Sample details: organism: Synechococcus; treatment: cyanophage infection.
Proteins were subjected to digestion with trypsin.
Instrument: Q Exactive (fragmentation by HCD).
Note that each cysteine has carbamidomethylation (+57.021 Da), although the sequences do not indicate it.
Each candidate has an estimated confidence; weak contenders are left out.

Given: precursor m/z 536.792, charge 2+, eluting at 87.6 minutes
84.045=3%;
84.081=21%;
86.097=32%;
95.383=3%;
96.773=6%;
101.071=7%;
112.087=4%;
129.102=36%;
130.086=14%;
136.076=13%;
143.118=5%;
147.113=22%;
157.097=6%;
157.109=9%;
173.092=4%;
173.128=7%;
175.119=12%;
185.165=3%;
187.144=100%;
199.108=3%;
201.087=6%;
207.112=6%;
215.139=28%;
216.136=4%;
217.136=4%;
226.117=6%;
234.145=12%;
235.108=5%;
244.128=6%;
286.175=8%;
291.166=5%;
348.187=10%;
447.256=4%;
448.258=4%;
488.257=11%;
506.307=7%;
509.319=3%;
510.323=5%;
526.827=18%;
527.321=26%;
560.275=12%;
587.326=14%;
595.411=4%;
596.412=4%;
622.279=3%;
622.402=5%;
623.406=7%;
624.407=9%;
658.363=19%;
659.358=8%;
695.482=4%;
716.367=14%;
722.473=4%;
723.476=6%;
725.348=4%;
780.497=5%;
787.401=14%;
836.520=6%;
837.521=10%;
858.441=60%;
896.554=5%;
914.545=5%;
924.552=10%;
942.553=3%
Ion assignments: immonium E-H2O = 84.045, immonium L/I = 86.097, immonium Q = 101.071, immonium R-NH3 = 112.087, y1-H2O = 157.109, AE-CO internal = 173.092, y1 = 175.119, a2 = 187.144, AE internal = 201.087, b2 = 215.139, b3 = 286.175, y4 = 488.257, y5 = 587.326, y6 = 658.363, y7 = 787.401, y8 = 858.441
Peptide: TIAEAVNQAR (0.99)
Modified residues: none; Formula: C44H77N15O16; Calculated monoisotopic mass: 1071.5673 Da; Bond coverage: 6 of 9; Stretches of unproven order: T1-I2, N7-A9